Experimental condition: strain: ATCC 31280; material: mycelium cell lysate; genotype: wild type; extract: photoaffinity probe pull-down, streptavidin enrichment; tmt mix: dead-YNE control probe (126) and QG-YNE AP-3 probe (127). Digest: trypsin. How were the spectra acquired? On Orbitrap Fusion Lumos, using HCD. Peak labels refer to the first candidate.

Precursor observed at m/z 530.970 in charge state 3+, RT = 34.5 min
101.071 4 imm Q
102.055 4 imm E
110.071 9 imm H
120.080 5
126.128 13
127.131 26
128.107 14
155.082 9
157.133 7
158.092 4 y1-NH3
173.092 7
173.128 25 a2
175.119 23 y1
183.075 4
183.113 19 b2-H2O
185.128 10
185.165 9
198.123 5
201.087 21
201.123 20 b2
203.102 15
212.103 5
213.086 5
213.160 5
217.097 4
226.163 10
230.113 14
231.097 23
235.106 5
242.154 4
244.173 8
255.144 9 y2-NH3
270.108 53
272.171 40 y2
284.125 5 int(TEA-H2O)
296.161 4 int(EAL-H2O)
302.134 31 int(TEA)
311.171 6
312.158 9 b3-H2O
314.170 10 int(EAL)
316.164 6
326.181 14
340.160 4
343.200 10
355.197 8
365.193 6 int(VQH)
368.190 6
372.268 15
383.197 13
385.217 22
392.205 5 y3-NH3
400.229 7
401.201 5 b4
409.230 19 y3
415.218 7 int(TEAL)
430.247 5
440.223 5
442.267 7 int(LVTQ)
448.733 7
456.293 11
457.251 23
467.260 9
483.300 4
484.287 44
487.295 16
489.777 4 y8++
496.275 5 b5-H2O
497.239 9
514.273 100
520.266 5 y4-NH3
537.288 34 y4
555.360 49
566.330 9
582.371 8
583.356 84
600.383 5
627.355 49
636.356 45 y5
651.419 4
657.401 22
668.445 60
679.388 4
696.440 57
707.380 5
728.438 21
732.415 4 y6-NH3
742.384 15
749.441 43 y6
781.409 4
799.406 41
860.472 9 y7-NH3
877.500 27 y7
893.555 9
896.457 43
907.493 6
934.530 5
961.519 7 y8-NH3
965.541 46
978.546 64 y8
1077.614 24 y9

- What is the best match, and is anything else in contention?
  VTEALVTQLVQHPR
Probability: 0.99

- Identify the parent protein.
  ATP synthase subunit delta (atpH, A0AA45L3K5), residues 170 to 183.

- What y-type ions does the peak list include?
  y1, y2, y3, y4, y5, y6, y7, y8 and y9.

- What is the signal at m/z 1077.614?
  The peak at m/z 1077.614 belongs to y9, i.e. the last 9 residues (VTQLVQHPR), charge 1+.

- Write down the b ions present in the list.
  b2 and b4.